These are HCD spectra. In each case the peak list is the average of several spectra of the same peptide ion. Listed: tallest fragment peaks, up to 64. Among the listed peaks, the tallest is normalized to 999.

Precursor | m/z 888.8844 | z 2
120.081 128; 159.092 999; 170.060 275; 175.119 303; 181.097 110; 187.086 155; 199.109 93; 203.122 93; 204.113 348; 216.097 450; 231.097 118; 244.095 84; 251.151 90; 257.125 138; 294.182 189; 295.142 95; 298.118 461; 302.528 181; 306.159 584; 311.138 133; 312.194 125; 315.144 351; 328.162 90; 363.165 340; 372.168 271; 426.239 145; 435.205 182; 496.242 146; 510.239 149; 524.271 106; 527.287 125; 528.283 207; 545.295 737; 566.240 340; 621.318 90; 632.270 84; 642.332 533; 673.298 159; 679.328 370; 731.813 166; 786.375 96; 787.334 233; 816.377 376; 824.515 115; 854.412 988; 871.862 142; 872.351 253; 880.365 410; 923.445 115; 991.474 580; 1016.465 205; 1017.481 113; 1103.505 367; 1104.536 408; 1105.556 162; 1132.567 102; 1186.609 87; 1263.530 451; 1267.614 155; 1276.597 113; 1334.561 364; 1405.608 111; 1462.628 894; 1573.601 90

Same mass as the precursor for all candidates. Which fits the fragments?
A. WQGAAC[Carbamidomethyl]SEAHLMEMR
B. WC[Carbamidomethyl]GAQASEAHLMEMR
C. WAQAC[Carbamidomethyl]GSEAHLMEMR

Option A. Matches among the b and y ions: 16 for A, 8 for B and 8 for C.

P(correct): 0.99
Ion assignments:
| m/z | ion |
|---|---|
| 159.092 | imm W |
| 175.119 | y1 |
| 251.151 | internal-HL |
| 257.125 | internal-QGA |
| 298.118 | b2-NH3 |
| 306.159 | y2 |
| 315.144 | b2 |
| 328.162 | internal-QGAA |
| 372.168 | b3 |
| 435.205 | y3 |
| 566.240 | y4 |
| 632.270 | y10++ |
| 679.328 | y5 |
| 731.813 | y13++ |
| 787.334 | y14-NH3++ |
| 816.377 | y6 |
| 872.351 | b8-H2O |
| 880.365 | prec-NH3++ |
| 1016.465 | y8 |
| 1017.481 | y8 iso1 |
| 1103.505 | y9 |
| 1263.530 | y10 |
| 1334.561 | y11 |
| 1405.608 | y12 |
| 1462.628 | y13 |